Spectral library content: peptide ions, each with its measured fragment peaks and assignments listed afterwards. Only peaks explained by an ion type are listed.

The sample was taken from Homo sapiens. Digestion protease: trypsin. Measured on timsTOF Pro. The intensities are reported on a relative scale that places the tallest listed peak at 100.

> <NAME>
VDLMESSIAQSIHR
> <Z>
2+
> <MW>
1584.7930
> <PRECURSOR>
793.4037
300.195 [8] a(3);
328.187 [41] b(3);
360.159 [8] int(DLM);
374.173 [11] int(LME);
425.265 [11] y(3);
459.227 [9] b(4);
512.293 [43] y(4);
555.293 [5] y(10)-H2O^2+;
588.271 [24] b(5);
629.810 [19] y(11)^2+;
640.355 [40] y(5);
647.304 [5] a(6);
657.285 [14] b(6)-H2O;
675.294 [9] b(6);
694.365 [7] y(6)-NH3;
711.388 [97] y(6);
762.334 [10] b(7);
784.901 [14] precursor-NH3^2+;
824.484 [20] y(7);
857.407 [7] b(8)-H2O;
911.504 [61] y(8);
946.456 [5] b(9);
981.521 [5] y(9)-NH3;
998.534 [100] y(9);
1127.579 [80] y(10);
1258.612 [28] y(11);
1371.708 [5] y(12);
1372.710 [7] y(12) M+1
Confidence: confident, 99%

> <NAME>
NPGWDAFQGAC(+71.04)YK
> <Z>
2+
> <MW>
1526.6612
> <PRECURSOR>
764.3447
212.105 [11] b(2);
310.176 [20] y(2);
341.162 [8] int(PGW);
359.134 [8] int(GWD);
438.181 [26] b(4)-NH3;
455.203 [25] b(4);
456.187 [28] int(PGWD);
484.226 [41] y(3);
555.256 [15] y(4);
570.230 [14] b(5);
612.282 [69] y(5);
621.766 [7] y(10)-NH3^2+;
624.245 [18] b(6)-NH3;
641.272 [13] b(6);
674.296 [7] int(PGWDAF);
707.317 [100] y(12)^2+;
723.310 [17] y(6)-NH3;
740.338 [50] y(6);
755.326 [6] precursor-H2O^2+;
755.830 [45] precursor-NH3^2+;
760.336 [7] a(7);
771.310 [10] b(7)-NH3;
788.335 [8] b(7);
870.383 [9] y(7)-NH3;
887.407 [50] y(7);
899.368 [9] b(8)-NH3;
916.401 [6] b(8);
958.445 [33] y(8);
1073.469 [64] y(9);
1259.547 [31] y(10);
1316.562 [24] y(11);
1317.571 [26] y(11) M+1
Confidence: confident, 99%

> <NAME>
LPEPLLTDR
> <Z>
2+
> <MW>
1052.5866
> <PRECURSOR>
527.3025
211.145 [2] b(2);
290.147 [1] y(2);
340.189 [5] b(3);
357.712 [10] y(6)^2+;
391.195 [7] y(3);
422.234 [1] y(7)^2+;
461.754 [1] y(8)-H2O^2+;
470.762 [5] y(8)^2+;
487.251 [2] y(4)-NH3;
504.279 [18] y(4);
540.306 [2] int(PLLTD);
617.359 [19] y(5);
696.409 [4] y(6)-H2O;
697.394 [7] y(6)-NH3;
714.414 [100] y(6);
825.454 [9] y(7)-H2O;
843.463 [39] y(7);
940.507 [15] y(8)
Confidence: confident, 99%

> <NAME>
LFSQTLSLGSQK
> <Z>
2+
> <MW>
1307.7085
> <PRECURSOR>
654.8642
233.164 [21] a(2);
419.226 [32] y(4);
476.245 [8] b(4);
516.281 [7] y(10)-NH3^2+;
532.307 [46] y(5);
598.322 [8] y(11)^2+;
601.329 [15] y(6)-H2O;
619.340 [49] y(6);
732.425 [33] y(7);
815.473 [10] y(8)-H2O;
833.474 [43] y(8);
943.521 [7] y(9)-H2O;
961.527 [27] y(9);
1030.562 [8] y(10)-H2O;
1031.545 [14] y(10)-NH3;
1048.567 [100] y(10);
1177.629 [7] y(11)-H2O;
1195.635 [17] y(11)
Confidence: confident, 99%